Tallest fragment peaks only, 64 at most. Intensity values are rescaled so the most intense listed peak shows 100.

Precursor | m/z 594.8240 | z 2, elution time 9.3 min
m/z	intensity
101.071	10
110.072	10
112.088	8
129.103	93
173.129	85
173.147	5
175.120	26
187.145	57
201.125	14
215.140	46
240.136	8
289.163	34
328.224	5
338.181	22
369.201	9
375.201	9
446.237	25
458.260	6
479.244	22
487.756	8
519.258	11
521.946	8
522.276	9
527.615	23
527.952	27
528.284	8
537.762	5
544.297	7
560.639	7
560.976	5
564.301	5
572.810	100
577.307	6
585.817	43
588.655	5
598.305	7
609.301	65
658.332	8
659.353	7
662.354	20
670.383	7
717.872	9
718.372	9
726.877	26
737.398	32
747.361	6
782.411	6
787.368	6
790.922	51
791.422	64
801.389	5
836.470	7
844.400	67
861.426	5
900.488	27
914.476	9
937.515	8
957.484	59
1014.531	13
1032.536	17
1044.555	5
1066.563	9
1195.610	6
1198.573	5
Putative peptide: TLLGERTEGGR
Confidence in the match: 99%
Elemental formula: C48H85N17O18
Calculated mass: 1187.6258 Da
Precursor error: +6.4 ppm
Cleavages seen: 8 of 10
Protein: Aspartate--tRNA(Asp/Asn) ligase (aspS, A0A8S0WGA1)
Precursor neutral mass: 1187.633 Da
Peak labels: imm R-NH3 at 112.09, y1 at 175.12, a2 at 187.15, b2 at 215.14, y3 at 289.16, b3 at 328.22, y6++ at 338.18, b9++ at 479.24, y9++ at 487.76, y5 at 519.26, y10++ at 544.30, p-H2O++ at 585.82, y6-NH3 at 658.33, b6 at 670.38, y7-NH3 at 787.37, y8-NH3 at 844.40, y8 at 861.43, b8 at 900.49, b9 at 957.48, b10 at 1014.53
Another precursor seems to contribute: TVKEKEETVKYAAER [z=3] - b2 at 201.13, y3 at 375.20, y4 at 446.24, b4 at 458.26, y5 at 609.30, y6 at 737.40, y7 at 836.47, y8 at 937.52, b9 at 1044.56, y9 at 1066.56

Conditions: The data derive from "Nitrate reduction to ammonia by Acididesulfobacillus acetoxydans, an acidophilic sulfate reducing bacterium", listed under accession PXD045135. Sampled organism(s): Acididesulfobacillus acetoxydans. Recorded for this sample: strain: DSM 29876; material: cells; medium: anoxic basal medium with glycerol and yeast extract; time: mid-exponential phase; treatment: nitrate as electron acceptor (20 mM nitrate). Proteins were subjected to digestion with trypsin. MS2 spectra: HCD, acquired on Orbitrap Exploris 480.